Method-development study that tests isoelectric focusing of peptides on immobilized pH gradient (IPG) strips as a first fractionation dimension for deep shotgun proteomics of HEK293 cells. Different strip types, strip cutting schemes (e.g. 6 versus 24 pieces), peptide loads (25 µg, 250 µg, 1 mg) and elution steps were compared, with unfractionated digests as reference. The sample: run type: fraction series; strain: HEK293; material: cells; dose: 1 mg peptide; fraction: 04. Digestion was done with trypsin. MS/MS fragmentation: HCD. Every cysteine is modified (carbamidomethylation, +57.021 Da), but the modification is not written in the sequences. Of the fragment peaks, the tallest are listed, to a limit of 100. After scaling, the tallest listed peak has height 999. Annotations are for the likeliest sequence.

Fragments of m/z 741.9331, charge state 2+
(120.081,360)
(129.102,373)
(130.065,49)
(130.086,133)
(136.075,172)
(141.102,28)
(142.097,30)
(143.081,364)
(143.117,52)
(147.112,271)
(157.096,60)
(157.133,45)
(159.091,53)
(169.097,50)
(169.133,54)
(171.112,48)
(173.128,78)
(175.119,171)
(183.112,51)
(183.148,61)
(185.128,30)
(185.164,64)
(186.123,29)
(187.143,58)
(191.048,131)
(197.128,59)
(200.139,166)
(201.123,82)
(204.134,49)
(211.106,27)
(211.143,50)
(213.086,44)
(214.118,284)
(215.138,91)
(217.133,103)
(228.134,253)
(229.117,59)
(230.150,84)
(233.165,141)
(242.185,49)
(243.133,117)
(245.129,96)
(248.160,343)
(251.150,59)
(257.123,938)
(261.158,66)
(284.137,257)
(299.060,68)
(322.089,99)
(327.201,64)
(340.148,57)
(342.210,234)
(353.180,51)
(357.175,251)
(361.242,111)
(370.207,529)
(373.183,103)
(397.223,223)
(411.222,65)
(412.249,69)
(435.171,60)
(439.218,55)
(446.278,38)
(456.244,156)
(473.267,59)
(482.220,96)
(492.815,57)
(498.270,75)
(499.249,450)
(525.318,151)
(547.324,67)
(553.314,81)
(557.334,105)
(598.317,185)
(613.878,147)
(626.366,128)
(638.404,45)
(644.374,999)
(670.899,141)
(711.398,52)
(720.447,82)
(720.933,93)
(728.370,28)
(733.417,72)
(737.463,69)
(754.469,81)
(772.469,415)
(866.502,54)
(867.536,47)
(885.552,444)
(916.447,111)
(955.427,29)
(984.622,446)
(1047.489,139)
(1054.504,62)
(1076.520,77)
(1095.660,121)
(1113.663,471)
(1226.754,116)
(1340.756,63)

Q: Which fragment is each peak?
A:
mz,ion
147.11,y1+
248.16,y2+
361.24,y3+
547.32,y4+
644.37,y5+
772.47,y6+
885.55,y7+
984.62,y8+
492.82,y8++
1113.66,y9+
557.33,y9++
1226.75,y10+
613.88,y10++
670.90,y11++
143.08,b1+
257.12,b2+
370.21,b3+
499.25,b4+
598.32,b5+
711.40,b6+
129.10,y1-H2O+
130.09,y1-NH3+
230.15,y2-H2O+
626.37,y5-H2O+
867.54,y7-H2O+
1095.66,y9-H2O+
353.18,b3-NH3+
482.22,b4-NH3+
342.21,a3+
733.42,precursor-NH3++
187.14,IT-CO internal
197.13,IT-H2O internal
200.14,NL-CO internal
201.12,EV-CO internal
211.11,EV-H2O internal
215.14,IT internal
228.13,NL internal
229.12,EV internal
242.19,IK internal
243.13,LE internal
284.14,PW internal
357.18,NLE internal
397.22,PWI internal
456.24,NLEV internal
498.27,PWIT internal
525.32,IKPW internal
159.09,imm W

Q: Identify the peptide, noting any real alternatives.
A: (+43.01)-VNLEVIKPWITK
Match probability: 0.99